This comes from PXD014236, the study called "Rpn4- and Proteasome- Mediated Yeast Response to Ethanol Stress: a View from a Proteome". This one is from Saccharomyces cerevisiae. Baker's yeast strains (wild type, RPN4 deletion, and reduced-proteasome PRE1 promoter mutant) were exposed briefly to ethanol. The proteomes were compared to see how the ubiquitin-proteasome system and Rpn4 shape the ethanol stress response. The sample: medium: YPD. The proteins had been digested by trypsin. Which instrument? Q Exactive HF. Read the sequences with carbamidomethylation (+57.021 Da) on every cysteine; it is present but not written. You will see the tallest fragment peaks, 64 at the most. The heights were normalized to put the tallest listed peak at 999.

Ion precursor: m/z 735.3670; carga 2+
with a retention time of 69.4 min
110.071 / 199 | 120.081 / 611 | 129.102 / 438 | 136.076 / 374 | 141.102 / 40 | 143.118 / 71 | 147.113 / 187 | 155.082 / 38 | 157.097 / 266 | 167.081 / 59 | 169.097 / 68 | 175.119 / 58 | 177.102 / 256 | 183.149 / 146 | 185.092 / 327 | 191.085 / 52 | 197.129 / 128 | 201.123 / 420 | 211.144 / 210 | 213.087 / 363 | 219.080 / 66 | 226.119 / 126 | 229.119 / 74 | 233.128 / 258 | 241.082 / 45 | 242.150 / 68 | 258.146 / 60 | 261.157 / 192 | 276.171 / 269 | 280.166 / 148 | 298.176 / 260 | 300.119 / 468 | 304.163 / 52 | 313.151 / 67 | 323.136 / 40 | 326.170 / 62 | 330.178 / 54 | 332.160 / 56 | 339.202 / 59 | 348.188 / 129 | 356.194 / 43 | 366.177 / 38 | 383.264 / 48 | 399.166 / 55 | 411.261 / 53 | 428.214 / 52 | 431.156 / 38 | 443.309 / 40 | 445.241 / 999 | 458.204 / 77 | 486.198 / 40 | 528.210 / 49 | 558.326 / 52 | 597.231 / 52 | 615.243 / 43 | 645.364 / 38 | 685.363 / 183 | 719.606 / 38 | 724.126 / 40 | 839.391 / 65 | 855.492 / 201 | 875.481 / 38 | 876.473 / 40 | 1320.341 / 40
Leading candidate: SPDWEPSIIPSNK
Reliability: 0.99
Not ruled out: none in contention
Elemental formula: C66H100N16O22; Calculated monoisotopic mass: 1468.7198 Da; Mass error: -0.2 ppm; Intensity explained: 46%; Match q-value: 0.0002; Source protein: Uncharacterized protein YNL108C (YNL108C, P53929); Species: Saccharomyces cerevisiae; Order not fixed by the main ion series: S1-P2, P6-I8
Assignments:
445.241	y4
300.119	b3
129.102	y1-H2O
185.092	b2
157.097	a2
298.176	PSI internal
855.492	y8
261.157	y2
147.113	y1
280.166	PSI-H2O internal
348.188	y3
458.204	a4
167.081	b2-H2O
399.166	PDW internal
330.178	y3-H2O
411.261	PSII internal
558.326	y5
428.214	y4-NH3
597.231	b5-H2O
528.210	PDWE internal
615.243	b5
486.198	b4
431.156	DWE internal